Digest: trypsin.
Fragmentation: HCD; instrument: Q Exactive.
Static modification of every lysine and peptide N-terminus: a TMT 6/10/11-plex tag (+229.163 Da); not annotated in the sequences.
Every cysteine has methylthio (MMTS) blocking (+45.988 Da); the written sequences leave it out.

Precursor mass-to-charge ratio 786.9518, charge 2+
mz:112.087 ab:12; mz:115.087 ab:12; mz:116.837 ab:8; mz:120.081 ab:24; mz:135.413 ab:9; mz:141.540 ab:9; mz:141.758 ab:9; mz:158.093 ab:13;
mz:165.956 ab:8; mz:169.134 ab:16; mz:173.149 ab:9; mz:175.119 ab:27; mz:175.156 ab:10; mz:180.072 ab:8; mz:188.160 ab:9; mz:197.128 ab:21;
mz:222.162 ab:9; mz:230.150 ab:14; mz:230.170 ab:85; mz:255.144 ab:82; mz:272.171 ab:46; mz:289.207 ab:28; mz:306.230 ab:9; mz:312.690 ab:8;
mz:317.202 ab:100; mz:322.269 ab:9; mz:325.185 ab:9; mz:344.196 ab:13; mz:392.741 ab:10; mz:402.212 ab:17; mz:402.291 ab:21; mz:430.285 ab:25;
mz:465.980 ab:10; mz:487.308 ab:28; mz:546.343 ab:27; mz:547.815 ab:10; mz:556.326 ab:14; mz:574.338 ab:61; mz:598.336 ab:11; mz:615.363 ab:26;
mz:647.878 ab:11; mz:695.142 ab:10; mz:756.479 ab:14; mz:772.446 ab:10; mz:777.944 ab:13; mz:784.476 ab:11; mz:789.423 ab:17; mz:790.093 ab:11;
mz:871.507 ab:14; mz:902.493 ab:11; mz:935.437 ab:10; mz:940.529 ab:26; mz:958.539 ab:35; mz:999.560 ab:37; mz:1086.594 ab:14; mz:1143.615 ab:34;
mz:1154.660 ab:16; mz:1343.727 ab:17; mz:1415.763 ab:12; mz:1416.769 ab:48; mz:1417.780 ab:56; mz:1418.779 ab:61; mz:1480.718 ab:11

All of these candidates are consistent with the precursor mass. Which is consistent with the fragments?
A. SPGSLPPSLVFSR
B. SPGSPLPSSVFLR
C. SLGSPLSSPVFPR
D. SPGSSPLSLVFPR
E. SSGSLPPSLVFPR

SLGSPLSSPVFPR, option C. Matched b and y ions: 3 for A, 2 for B, 15 for C, 4 for D and 4 for E.

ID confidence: 99%
Assignments: imm(R-NH3) = 112.087, imm(F) = 120.081, y1-NH3 = 158.093, internal PV-CO = 169.134, y1 = 175.119, internal PV = 197.128, cleaved tag = 230.170, y2-NH3 = 255.144, y2 = 272.171, a1 = 289.207, b1 = 317.202, internal PVF = 344.196, y3-NH3 = 402.212, a2 = 402.291, b2 = 430.285, b3 = 487.308, a4 = 546.343, b4-H2O = 556.326, b4 = 574.338, y5-NH3 = 598.336, y5 = 615.363, a6 = 756.479, prec-H2O++ = 777.944, b6 = 784.476, y7 = 789.423, b7 = 871.507, b8-H2O = 940.529, b8 = 958.539, y9 = 999.560, y10 = 1086.594, y11 = 1143.615, b10 = 1154.660